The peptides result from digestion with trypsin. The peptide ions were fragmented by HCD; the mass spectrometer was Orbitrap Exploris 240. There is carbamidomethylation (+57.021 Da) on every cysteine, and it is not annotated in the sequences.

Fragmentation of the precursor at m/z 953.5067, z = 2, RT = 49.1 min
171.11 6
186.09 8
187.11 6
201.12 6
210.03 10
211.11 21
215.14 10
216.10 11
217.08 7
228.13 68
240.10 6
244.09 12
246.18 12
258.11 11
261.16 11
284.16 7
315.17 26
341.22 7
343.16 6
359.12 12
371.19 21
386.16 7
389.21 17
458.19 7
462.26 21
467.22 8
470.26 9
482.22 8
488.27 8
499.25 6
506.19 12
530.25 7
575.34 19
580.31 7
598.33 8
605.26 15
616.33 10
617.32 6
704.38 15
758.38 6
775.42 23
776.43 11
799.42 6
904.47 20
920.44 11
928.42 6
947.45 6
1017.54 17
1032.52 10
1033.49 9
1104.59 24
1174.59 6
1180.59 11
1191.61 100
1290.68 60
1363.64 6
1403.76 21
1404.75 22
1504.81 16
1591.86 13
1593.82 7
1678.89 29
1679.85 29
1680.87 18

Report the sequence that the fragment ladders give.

Neutral mass 1904.999 Da (precursor m/z 953.5067, 2+).

From a start of water plus a proton (19.018), the y ions read from the C-terminal end:
y2 246.18: +227.16 = perhaps K + V (order unknown)
y4 462.26: +216.08 = perhaps D + T, or E + S (order unknown)
y5 575.34: +113.08 = L/I
y6 704.38: +129.04 = E
y7 775.42: +71.04 = A
y8 904.47: +129.05 = E
y9 1017.54: +113.07 = L/I
y10 1104.59: +87.05 = S
y11 1191.61: +87.02 = S
y12 1290.68: +99.07 = V
y13 1403.76: +113.08 = L/I
y14 1504.81: +101.05 = T
y15 1591.86: +87.05 = S
y16 1678.89: +87.03 = S
Final y -> MH+: 227.12 = perhaps L/I + N, or Q + V (order unknown)

b series, N-terminal residue first, counted from a proton (1.007):
b2 228.13: +227.12 = perhaps A + R, or L/I + N, or Q + V (order unknown)
b3 315.17: +87.04 = S
b ion 616.33: +301.16 = an open gap

Reading, N- to C-terminus: <227.12>SSTLVSSLEAEL<216.08><227.16> (unresolved stretches are given as masses). L stands for leucine or isoleucine, which have the same mass.

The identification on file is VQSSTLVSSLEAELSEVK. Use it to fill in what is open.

VQ weighs 227.127, for the gap of 227.12.
SE weighs 216.075, for the gap of 216.08.
VK weighs 227.163, for the gap of 227.16.
Whole peptide: calculated 1904.994 Da, measured 1904.999.

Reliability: very high
What each peak is: 187.11: int. VS; 201.12: int. SL; 211.11: b2-17; 215.14: int. TL; 216.10: int. QS; 217.08: int. SE; 228.13: b2; 246.18: y2; 315.17: b3; 462.26: y4; 575.34: y5; 598.33: b6-18; 616.33: b6; 704.38: y6; 758.38: y7-17; 775.42: y7; 904.47: y8; 1017.54: y9; 1104.59: y10; 1174.59: y11-17; 1191.61: y11; 1290.68: y12; 1403.76: y13; 1504.81: y14; 1591.86: y15; 1678.89: y16